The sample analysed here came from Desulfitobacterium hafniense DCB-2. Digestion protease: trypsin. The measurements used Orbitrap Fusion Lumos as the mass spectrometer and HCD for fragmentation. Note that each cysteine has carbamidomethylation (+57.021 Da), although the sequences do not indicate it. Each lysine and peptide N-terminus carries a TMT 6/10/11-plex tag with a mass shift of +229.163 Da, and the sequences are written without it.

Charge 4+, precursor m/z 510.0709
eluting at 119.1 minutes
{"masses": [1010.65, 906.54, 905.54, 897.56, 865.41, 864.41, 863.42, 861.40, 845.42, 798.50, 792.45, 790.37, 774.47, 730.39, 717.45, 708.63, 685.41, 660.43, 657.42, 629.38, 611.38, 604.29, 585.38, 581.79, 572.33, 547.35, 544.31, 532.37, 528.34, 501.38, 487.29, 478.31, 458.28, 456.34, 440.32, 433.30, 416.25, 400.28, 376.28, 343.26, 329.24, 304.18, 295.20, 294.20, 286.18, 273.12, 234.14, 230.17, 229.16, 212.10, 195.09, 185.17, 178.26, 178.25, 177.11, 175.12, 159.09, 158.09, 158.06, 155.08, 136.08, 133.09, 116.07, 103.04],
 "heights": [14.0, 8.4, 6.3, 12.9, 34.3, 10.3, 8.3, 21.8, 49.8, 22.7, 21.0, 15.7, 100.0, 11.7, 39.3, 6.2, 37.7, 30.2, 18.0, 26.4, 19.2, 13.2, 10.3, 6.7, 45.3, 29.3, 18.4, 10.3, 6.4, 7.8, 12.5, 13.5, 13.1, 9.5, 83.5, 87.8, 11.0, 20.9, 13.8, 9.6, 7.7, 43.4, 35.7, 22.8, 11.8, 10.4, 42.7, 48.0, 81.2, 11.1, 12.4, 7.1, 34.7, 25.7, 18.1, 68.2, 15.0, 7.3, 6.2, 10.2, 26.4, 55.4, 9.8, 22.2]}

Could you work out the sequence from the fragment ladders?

Precursor record: m/z 510.0709 | charge 4+ | neutral mass 2036.254 Da.

Reading the y ions from the C-terminus, with water plus a proton (19.018) as the start:
y1 376.28: +357.26 = K(+229.16)
y2 433.30: +57.02 = G
y3 532.37: +99.07 = V
Gap between the last y ion and the whole peptide (MH+): 1504.89 = a stretch of undetermined residues

b ions, from the N-terminus, starting at a proton (1.007):
b1 343.26: +342.25 = L/I with the terminal +229.16
b2 458.28: +115.02 = D
b3 572.33: +114.05 = N
b4 685.41: +113.08 = L/I
b5 798.50: +113.09 = L/I
b6 897.56: +99.06 = V
b7 1010.65: +113.09 = L/I

Joining the ladders at b 1010.65 and y 532.37: 495.25 = a stretch of undetermined residues

Together the steps give LDNLLVL[gap 495.25]VGK, with each open stretch written as its mass. Each L may be isoleucine.

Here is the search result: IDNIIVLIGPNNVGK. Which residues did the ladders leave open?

The gap of 495.25 is IGPNN, calculated 495.244.
Whole peptide: calculated 2036.240 Da, measured 2036.254.

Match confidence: 0.99
Explained peaks:
| m/z | ion |
|---|---|
| 433.30 | y2 |
| 230.17 | intact tag |
| 572.33 | b3 |
| 685.41 | b4 |
| 629.38 | y4-NH3 |
| 798.50 | b5 |
| 657.42 | a4 |
| 1010.65 | b7 |
| 376.28 | y1 |
| 458.28 | b2 |
| 897.56 | b6 |
| 532.37 | y3 |
| 343.26 | b1 |